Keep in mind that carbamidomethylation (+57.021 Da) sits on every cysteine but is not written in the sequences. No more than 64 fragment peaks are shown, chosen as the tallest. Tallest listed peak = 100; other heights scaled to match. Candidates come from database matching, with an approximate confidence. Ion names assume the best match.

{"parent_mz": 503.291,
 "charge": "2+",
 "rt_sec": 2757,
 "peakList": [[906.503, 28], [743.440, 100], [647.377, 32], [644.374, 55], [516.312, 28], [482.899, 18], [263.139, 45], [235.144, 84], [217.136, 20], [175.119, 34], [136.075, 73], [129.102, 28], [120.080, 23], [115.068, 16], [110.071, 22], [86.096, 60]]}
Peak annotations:
* 175.119 = y1 +R
* 516.312 = y4 +LVE
* 644.374 = y5 +Q
* 743.440 = y6 +V
* 906.503 = y7 +Y
* 263.139 = b2 +VY
* 235.144 = a2
* 86.096 = imm(L/I)
* 136.075 = imm(Y)
Sequences that fit:
  VYVQLVER 99%
PTMs: none
Formula: C46H76N12O13
Calculated mass: 1004.5655 Da
Bond coverage: 5 of 7
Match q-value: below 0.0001
Organism: Toxoplasma gondii
Neutral mass: 1004.567 Da
Residues whose order the peaks leave open: L5-E7

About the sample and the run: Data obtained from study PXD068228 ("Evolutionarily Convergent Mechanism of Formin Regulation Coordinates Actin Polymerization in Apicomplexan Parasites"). The sample analysed here came from Toxoplasma gondii ME49. The sample: strain: ME49; extract: in-gel tryptic digest. Digestion enzyme: trypsin. Recorded on Orbitrap Eclipse.